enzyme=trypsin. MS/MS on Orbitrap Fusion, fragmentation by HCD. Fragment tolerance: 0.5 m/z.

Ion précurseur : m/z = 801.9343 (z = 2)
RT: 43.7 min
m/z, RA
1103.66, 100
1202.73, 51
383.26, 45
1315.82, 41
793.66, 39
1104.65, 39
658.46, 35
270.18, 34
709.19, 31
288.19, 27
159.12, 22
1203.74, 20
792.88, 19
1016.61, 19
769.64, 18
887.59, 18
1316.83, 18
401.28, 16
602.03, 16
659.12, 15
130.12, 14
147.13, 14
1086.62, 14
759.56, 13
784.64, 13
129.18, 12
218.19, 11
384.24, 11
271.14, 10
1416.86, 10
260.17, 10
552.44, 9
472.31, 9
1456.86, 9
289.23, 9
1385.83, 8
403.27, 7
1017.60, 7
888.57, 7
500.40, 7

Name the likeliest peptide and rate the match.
{"WTLVSEQTRVNAAK": "99%"}

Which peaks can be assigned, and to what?
129.18: y1-H2O
130.12: y1-NH3
147.13: y1
218.19: y2
260.17: a2
270.18: b2-H2O
288.19: b2
289.23: y3
383.26: b3-H2O
384.24: b3-H2O isotope
401.28: b3
403.27: y4
472.31: a4
500.40: b4
552.44: y10^2+
602.03: y11^2+
658.46: y6
709.19: y13^2+
759.56: y7
792.88: precursor-H2O^2+
887.59: y8
888.57: y8 isotope
1016.61: y9
1017.60: y9 isotope
1086.62: y10-NH3
1103.66: y10
1104.65: y10 isotope
1202.73: y11
1203.74: y11 isotope
1315.82: y12
1316.83: y12 isotope
1385.83: b12
1416.86: y13
1456.86: b13

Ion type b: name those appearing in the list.
b2, b3, b4, b12 and b13.

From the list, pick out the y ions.
y1, y2, y3, y4, y6, y7, y8, y9, y10, y11, y12 and y13.